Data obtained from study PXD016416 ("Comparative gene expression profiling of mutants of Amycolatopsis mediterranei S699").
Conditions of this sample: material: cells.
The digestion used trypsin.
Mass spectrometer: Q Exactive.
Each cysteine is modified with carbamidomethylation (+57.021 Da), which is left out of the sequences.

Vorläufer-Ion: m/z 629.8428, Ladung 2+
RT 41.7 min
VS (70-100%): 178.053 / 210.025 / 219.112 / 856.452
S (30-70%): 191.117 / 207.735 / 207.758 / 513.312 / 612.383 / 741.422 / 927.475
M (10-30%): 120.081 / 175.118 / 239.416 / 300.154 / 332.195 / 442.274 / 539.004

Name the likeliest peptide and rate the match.
- AFLADEVAPVAR (0.99)

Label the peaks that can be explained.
{"219.112": "b2+", "856.452": "y8+", "927.475": "y9+", "191.117": "a2+", "513.312": "y5+", "612.383": "y6+", "741.422": "y7+", "175.118": "y1+", "442.274": "y4+", "120.081": "imm F", "332.195": "b3+", "300.154": "int. LAD"}

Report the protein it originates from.
DUF885 domain-containing protein (RAM_15115, A0A9R0NVR3), residues 1312 to 1323.

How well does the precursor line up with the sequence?
Calculated m/z 629.8431 implies an error of -0.5 ppm.

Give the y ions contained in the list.
y1, y4, y5, y6, y7, y8 and y9.